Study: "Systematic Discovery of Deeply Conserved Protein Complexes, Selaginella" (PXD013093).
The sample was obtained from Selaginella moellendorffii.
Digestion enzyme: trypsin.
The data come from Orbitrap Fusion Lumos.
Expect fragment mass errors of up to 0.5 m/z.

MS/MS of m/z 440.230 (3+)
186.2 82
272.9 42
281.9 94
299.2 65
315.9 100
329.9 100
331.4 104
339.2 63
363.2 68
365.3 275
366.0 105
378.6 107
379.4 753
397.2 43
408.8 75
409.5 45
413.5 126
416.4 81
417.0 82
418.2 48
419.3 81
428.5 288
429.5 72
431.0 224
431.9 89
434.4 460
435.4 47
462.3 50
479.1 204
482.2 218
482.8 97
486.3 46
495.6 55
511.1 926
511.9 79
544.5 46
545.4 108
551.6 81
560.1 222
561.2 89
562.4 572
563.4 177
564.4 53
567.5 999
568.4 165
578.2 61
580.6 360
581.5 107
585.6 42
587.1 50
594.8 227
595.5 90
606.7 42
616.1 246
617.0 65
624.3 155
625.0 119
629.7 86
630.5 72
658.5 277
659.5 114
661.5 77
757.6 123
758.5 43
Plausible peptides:
#1 AERPGFVQASEK, probability 99%
Modified residues: none; Monoisotopic mass: 1317.6677 Da; Precursor neutral mass: 1317.668 Da; Stretches of unproven order: A1-E2, P4-F6, S10-E11
Identified fragments:
281.9 y5^2+
329.9 b6^2+
331.4 y6^2+
339.2 b3-H2O
363.2 y3
379.4 b7^2+
434.4 y4
435.4 y4 isotope
479.1 b9^2+
482.2 y9^2+
560.1 y10^2+
562.4 y5
563.4 y5 isotope
587.1 b11^2+
658.5 b6
659.5 b6 isotope
661.5 y6
757.6 b7
758.5 b7 isotope